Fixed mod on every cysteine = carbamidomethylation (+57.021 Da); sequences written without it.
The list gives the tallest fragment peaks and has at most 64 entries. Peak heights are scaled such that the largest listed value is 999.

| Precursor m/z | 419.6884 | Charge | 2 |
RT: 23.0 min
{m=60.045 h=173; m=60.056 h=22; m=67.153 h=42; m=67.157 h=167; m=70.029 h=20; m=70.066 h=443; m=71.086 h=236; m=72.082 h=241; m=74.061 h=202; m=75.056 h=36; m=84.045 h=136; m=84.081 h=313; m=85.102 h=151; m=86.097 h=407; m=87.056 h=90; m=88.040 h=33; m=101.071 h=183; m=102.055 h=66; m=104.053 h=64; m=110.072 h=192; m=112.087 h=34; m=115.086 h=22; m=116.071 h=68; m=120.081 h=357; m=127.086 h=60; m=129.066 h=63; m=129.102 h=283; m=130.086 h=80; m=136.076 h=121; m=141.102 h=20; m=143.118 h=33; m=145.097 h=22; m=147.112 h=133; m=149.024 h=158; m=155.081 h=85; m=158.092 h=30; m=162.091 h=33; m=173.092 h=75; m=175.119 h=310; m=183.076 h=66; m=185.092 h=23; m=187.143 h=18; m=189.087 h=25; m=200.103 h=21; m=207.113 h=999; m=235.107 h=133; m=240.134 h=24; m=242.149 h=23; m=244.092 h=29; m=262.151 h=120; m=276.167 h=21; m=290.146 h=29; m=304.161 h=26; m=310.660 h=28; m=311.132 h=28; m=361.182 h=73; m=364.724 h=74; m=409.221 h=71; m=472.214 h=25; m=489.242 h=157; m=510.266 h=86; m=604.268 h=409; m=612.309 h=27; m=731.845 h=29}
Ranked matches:
1. SFDQADR | 0.99
Mods: none
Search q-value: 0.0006
Organism: Homo sapiens
Observed mass: 837.362 Da
Explained peaks:
a2: 207.113
y5: 604.268
F immonium: 120.081
y1: 175.119
Q immonium: 101.071
a1: 60.045
y4: 489.242
Q-NH3 immonium: 84.045
b2: 235.107
y3: 361.182
R-NH3 immonium: 112.087
D immonium: 88.040
y1-NH3: 158.092
y2: 290.146
y4-NH3: 472.214

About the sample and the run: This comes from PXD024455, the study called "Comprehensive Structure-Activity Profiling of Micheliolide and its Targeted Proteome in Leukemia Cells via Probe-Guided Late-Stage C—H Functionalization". Organism(s): Homo sapiens. Sample details: strain: M9-ENL1; material: cell lysate; extract: neutravidin pull-down with biotinylated micheliolide probe. The sample was digested using trypsin. Run on Q Exactive Plus, fragmented with HCD.